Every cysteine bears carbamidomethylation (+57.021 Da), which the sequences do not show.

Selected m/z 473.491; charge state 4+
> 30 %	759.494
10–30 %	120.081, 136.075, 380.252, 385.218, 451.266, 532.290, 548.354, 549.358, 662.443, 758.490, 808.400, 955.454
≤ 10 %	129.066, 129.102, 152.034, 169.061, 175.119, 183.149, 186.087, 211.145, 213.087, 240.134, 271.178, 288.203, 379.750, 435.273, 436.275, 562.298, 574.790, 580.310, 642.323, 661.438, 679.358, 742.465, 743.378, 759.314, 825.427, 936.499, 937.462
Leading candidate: RLDFFEKPDYEYLR
Confidence in the match: very strong, 99%
Elemental formula: C89H127N21O25
Theoretical neutral mass: 1889.9312 Da
Explained intensity: 33%
Cleavages seen: 10 of 13
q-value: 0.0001
Protein: Casein kinase I isoform gamma-1 (Csnk1g1, Q62761)
Protein positions: 295-308
Observed mass: 1889.935 Da
Peak assignments: 175.119 y(1), 288.203 y(2), 451.266 y(3), 580.310 y(4), 743.378 y(5), 955.454 y(7), 385.218 b(3), 532.290 b(4), 679.358 b(5), 808.400 b(6), 936.499 b(7), 574.790 b(9)++, 271.178 y(2)-NH3, 562.298 y(4)-H2O, 120.081 F immonium, 136.075 Y immonium
Probably mixed in: GQPLLLFR, charge 2, m/z 472.29; its peaks: 186.087 b(2), 435.273 y(3), 548.354 y(4), 661.438 y(5), 758.490 y(6)

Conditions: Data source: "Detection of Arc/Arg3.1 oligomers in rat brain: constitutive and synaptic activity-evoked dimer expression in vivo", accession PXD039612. Sample: Rattus norvegicus. Proteolytic enzyme: trypsin. Tandem mass spectra were obtained on Orbitrap Exploris 480 by means of HCD fragmentation.